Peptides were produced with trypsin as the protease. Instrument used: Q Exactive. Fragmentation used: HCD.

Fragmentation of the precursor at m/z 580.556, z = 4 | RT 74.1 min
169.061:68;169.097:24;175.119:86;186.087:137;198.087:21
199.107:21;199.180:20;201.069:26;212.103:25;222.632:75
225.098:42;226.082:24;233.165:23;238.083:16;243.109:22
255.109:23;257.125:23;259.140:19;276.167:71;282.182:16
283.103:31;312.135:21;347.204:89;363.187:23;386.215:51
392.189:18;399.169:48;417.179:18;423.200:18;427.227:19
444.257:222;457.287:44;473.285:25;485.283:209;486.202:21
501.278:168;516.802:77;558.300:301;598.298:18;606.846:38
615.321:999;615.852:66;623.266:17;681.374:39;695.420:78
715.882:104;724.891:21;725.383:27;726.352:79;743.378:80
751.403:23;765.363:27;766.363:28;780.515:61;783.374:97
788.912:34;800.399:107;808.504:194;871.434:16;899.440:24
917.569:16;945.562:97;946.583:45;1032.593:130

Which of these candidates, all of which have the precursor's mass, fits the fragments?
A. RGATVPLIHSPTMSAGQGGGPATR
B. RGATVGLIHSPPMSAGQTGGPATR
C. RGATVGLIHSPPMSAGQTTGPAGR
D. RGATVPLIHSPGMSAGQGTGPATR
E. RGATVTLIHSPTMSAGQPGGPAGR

A, that is, RGATVPLIHSPTMSAGQGGGPATR. Ion matches (b and y): 23 for A, 9 for B, 4 for C, 14 for D and 3 for E.

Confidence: 99%
Fragment assignments: 169.10 -> int(PA), 175.12 -> y1, 186.09 -> int(GQ), 199.11 -> int(PT), 212.10 -> int(GGP), 222.63 -> y4^2, 225.10 -> int(HS), 243.11 -> int(GQG), 257.13 -> int(AGQ), 259.14 -> y2-17, 276.17 -> y2, 347.20 -> y3, 363.19 -> y8-18^2, 386.22 -> b4, 392.19 -> y9-17^2, 417.18 -> int(SPTM), 423.20 -> int(HSPT), 427.23 -> y4-17, 444.26 -> y4, 457.29 -> a5, 473.29 -> b9^2, 485.28 -> b5, 501.28 -> y5, 516.80 -> b10^2, 558.30 -> y6, 598.30 -> y7-17, 606.85 -> b12-18^2, 615.32 -> y7, 615.85 -> b12^2, 681.37 -> b13^2, 695.42 -> b7, 715.88 -> b14-18^2, 724.89 -> b14^2, 726.35 -> y8-17, 743.38 -> y8, 751.40 -> b15-18^2, 780.52 -> a8, 783.37 -> y9-17, 788.91 -> b16^2, 800.40 -> y9, 808.50 -> b8, 871.43 -> y10, 917.57 -> a9, 945.56 -> b9, 1032.59 -> b10